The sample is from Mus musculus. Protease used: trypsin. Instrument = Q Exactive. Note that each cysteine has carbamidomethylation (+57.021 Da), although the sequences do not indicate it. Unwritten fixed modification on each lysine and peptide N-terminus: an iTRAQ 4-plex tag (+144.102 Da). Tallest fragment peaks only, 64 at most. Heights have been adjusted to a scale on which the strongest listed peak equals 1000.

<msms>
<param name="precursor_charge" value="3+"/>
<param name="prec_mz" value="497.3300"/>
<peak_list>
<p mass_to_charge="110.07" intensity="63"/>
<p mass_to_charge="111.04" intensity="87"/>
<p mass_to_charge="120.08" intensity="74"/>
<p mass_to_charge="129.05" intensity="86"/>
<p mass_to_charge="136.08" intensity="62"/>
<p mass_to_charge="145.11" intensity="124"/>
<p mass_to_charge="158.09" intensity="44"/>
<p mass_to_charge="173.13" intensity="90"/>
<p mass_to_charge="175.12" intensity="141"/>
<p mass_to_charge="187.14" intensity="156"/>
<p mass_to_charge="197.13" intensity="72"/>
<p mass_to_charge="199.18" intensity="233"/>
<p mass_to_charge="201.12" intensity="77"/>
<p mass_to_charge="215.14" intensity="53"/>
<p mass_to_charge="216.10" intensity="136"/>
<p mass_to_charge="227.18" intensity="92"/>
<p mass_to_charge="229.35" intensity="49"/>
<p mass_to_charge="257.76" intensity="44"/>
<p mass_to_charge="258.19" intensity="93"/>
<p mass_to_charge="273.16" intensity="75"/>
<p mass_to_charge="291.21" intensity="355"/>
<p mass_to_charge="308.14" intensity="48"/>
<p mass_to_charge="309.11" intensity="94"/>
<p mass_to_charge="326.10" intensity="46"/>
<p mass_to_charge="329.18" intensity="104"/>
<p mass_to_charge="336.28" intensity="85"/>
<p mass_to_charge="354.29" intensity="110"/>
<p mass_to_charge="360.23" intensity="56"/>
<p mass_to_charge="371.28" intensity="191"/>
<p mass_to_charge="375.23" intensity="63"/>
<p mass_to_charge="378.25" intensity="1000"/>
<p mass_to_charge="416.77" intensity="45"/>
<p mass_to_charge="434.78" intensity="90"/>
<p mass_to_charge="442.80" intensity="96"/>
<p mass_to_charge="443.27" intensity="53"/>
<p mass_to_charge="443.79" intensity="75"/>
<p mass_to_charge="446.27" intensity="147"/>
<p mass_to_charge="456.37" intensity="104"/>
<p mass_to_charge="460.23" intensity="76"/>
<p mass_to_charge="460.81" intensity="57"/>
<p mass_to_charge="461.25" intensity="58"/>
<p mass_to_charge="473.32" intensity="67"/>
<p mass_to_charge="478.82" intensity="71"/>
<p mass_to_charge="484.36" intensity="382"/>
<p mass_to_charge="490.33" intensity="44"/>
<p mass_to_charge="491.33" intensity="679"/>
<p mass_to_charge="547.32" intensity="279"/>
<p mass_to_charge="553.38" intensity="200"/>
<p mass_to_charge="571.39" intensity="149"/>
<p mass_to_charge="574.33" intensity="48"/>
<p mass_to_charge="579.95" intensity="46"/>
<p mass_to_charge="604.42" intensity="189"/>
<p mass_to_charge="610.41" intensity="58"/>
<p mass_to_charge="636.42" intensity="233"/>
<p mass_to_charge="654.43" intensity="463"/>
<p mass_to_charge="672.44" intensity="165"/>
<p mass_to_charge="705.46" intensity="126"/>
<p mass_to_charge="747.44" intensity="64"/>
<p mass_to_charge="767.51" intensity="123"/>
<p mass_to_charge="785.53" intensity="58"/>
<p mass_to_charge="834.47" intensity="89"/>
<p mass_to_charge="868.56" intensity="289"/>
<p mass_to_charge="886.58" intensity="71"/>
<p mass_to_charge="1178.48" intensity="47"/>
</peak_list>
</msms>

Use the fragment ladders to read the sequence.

Precursor m/z = 497.3300, charge = 3+, neutral mass = 1488.968 Da.

y ladder, starting at 19.018 for water plus a proton, read from the C-terminus:
y1 291.21: +272.19 = K(+144.10)
y2 378.25: +87.04 = S
y3 491.33: +113.08 = L/I
y4 604.42: +113.09 = L/I
y5 705.46: +101.04 = T
MH+ minus the last y ion: 784.52 = a gap, left open

b series, read from the N-terminus, beginning at a proton (1.007):
b1 258.19: +257.18 = L/I with the terminal +144.10
b2 371.28: +113.09 = L/I
b3 484.36: +113.08 = L/I
b4 571.39: +87.03 = S
b5 672.44: +101.05 = T
b6 785.53: +113.09 = L/I
b7 886.58: +101.05 = T

Sequence matched: LLLSTLTLLSK (theoretical mass 1488.973 Da). These steps cannot tell L from I.

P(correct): 99%
Ions assigned:
378.25 y2
491.33 y3
654.43 b5-H2O
484.36 b3
291.21 y1
868.56 b7-H2O
199.18 int(LL-CO)
553.38 b4-H2O
371.28 b2
604.42 y4
672.44 b5
187.14 int(TL-CO)
571.39 b4
705.46 y5
145.11 whole tag
767.51 b6-H2O
456.37 a3
258.19 b1
227.18 int(LL)
173.13 int(LS-CO)
201.12 int(LS)
197.13 int(TL-H2O)
886.58 b7
473.32 y3-H2O
785.53 b6
360.23 y2-H2O
215.14 int(TL)